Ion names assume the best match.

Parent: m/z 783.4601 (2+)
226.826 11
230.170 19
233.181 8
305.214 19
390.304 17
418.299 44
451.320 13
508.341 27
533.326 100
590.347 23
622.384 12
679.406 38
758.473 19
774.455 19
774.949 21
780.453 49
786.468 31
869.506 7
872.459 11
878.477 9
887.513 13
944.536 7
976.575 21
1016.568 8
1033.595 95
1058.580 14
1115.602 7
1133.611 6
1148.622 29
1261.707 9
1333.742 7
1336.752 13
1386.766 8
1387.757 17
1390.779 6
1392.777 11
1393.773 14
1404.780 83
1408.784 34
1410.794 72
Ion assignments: 451.320 -> y1 +K[TMTpro]; 508.341 -> y2 +G; 622.384 -> y3 +N; 679.406 -> y4 +G; 780.453 -> y5 +T; 976.575 -> y7 +PV; 1033.595 -> y8 +G; 1148.622 -> y9 +D; 418.299 -> b1 +[TMTpro]-L; 533.326 -> b2 +D; 590.347 -> b3 +G; 786.468 -> b5 +PV; 887.513 -> b6 +T; 944.536 -> b7 +G; 1058.580 -> b8 +N; 1115.602 -> b9 +G; 1016.568 -> y8-NH3; 869.506 -> b6-H2O; 390.304 -> a1; 758.473 -> a5; 774.455 -> prec-H2O(2+); 774.949 -> prec-NH3(2+); 305.214 -> intact tag
Best candidate: [TMTpro]-LDGPVTGNGK[TMTpro] (confident)
Mods: a TMTpro tag on the N-terminus and a TMTpro tag on K10
Elemental formula: C56[13C]14H118N14[15N]4O21
Share of listed intensity explained: 65%
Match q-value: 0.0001
Precursor neutral mass: 1564.906 Da
Residues whose order the peaks leave open: P4-V5

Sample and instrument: Proteolysis: trypsin. What were the spectra measured on? Orbitrap Fusion Lumos.